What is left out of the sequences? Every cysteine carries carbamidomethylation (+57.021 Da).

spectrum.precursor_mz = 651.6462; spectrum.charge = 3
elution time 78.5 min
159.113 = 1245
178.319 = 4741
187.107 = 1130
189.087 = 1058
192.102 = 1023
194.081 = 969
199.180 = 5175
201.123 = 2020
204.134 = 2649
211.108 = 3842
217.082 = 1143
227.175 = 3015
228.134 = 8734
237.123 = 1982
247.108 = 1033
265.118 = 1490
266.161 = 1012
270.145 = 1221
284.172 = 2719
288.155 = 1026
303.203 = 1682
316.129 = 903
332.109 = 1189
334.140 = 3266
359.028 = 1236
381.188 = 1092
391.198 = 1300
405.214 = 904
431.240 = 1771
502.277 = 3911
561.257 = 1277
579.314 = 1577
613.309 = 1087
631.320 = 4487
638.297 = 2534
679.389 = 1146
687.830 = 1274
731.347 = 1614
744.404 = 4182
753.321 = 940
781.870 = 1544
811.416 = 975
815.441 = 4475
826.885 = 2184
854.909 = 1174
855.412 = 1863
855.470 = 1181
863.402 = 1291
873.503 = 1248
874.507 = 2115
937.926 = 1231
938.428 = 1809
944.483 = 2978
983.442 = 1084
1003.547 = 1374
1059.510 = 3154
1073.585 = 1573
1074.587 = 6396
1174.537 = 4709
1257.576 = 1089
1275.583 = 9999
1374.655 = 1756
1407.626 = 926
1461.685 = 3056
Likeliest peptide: VQYTSVTDDEALEAFHK
Chance of being right: 99%
Chemical formula: C86H129N21O31
Theoretical neutral mass: 1951.9163 Da
Backbone bonds with an ion: 14 of 16
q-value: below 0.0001
Measured neutral mass: 1951.917 Da
Order not shown by the fragments: V1-Q2, H16-K17
Interpreted peaks: 284.172 is y2 | 431.240 is y3 | 502.277 is y4 | 631.320 is y5 | 744.404 is y6 | 815.441 is y7 | 944.483 is y8 | 1059.510 is y9 | 1174.537 is y10 | 1275.583 is y11 | 638.297 is y11++ | 1374.655 is y12 | 687.830 is y12++ | 1461.685 is y13 | 731.347 is y13++ | 781.870 is y14++ | 863.402 is y15++ | 228.134 is b2 | 391.198 is b3 | 266.161 is y2-H2O | 613.309 is y5-H2O | 1257.576 is y11-H2O | 211.108 is b2-NH3 | 159.113 is int. SV-CO | 187.107 is int. SV | 189.087 is int. TS | 201.123 is int. VT | 217.082 is int. TD | 237.123 is int. YT-CO | 247.108 is int. YT-H2O | 265.118 is int. YT | 270.145 is int. TSV-H2O | 288.155 is int. TSV | 332.109 is int. TDD

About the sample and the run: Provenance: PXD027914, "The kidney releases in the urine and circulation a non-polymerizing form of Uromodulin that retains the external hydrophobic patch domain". Conditions of this sample: organism: Homo sapiens; method: Orbitrap Fusion Lumos, trypsin digest, EThcD. Protein digestion was performed with trypsin. The fragmentation method was HCD.